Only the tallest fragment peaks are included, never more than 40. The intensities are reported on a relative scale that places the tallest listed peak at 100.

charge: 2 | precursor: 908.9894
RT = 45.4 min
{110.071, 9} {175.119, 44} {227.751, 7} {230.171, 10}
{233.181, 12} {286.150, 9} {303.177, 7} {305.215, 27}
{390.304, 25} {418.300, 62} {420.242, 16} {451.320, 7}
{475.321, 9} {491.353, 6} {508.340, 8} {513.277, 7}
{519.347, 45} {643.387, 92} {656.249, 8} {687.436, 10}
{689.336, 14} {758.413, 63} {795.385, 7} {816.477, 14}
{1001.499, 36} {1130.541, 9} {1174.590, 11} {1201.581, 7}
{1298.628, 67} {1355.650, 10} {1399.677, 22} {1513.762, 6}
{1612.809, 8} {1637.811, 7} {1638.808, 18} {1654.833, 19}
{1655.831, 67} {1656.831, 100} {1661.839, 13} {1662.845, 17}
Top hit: [TMTpro]-LTPAEGADDLNIQR [very high, 99%]
Molecular formula: C71[13C]7H130N20[15N]2O27 | Calculated mass: 1815.9651 Da | Bond coverage: 9 of 13 | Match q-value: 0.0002 | Species: Homo sapiens
Interpreted peaks:
* 175.119 = y1
* 286.150 = y2-NH3
* 303.177 = y2
* 305.215 = cleaved tag
* 390.304 = a1
* 418.300 = b1
* 491.353 = a2
* 513.277 = y4-NH3
* 519.347 = b2
* 643.387 = y5
* 687.436 = b4
* 758.413 = y6
* 816.477 = b5
* 1001.499 = y9
* 1130.541 = y10
* 1174.590 = b9
* 1201.581 = y11
* 1298.628 = y12
* 1399.677 = y13

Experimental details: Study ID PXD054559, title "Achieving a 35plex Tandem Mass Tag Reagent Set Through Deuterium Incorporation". The biological material was derived from Homo sapiens. Recorded for this sample: material: cells. The proteins underwent trypsin digestion. The experiment used HCD for fragmentation.